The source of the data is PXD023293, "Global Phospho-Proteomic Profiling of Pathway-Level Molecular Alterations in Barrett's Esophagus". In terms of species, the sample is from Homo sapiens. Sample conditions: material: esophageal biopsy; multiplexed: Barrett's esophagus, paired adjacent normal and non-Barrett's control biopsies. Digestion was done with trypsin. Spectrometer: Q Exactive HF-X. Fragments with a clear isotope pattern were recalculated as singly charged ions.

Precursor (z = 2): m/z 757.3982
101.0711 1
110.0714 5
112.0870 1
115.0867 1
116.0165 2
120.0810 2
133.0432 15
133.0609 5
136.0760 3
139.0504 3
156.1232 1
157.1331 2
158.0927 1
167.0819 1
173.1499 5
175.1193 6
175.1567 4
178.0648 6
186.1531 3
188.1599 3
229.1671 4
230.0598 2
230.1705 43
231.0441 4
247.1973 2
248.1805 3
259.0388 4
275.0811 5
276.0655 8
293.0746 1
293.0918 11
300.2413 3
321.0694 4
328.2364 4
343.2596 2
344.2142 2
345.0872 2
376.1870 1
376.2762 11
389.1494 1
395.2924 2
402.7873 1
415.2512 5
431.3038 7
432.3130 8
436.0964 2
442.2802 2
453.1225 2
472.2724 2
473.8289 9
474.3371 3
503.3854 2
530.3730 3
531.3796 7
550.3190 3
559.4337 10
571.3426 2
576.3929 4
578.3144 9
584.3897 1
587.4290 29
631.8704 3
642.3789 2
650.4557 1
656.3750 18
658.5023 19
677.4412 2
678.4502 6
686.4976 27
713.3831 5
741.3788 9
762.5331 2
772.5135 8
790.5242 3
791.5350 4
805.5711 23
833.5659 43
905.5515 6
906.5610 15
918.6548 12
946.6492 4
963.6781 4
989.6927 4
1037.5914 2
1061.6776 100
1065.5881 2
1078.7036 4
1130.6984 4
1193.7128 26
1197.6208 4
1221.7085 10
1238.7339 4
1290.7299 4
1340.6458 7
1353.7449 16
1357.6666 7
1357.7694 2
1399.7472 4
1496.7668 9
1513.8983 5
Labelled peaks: y1 +N at 133.0609, y2 +C[Carbamidomethyl] at 293.0918, y3 +C[Carbamidomethyl] at 453.1225, b1 +[TMT6plex]-K[TMT6plex] at 587.4290, b2 +V at 686.4976, b3 +F at 833.5659, b4 +L at 946.6492, b4++ at 473.8289, b5 +D at 1061.6776, b6 +C[Carbamidomethyl] at 1221.7085, y2-H2O at 275.0811, y2-NH3 at 276.0655, y3-NH3 at 436.0964, a1 at 559.4337, a2 at 658.5023, a3 at 805.5711, a4 at 918.6548, a6 at 1193.7128, C[Carbamidomethyl]C[Carbamidomethyl]-CO internal at 293.0746, C[Carbamidomethyl]C[Carbamidomethyl] internal at 321.0694, FLD internal at 376.1870, LDC[Carbamidomethyl] internal at 389.1494, immonium F at 120.0810, immonium C(cam) at 133.0432, cleaved tag at 230.1705
Proposed sequence: [TMT6plex]-K[TMT6plex]VFLDC[Carbamidomethyl]C[Carbamidomethyl]N (high, 99%)
Theoretical neutral mass: 1512.7835 Da; Precursor error: -1.1 ppm; Backbone bonds with an ion: 7 of 7; From protein: Complement C3 (C3, P01024); Position in protein: 722-729; Observed mass: 1512.782 Da; Stretches of unproven order: none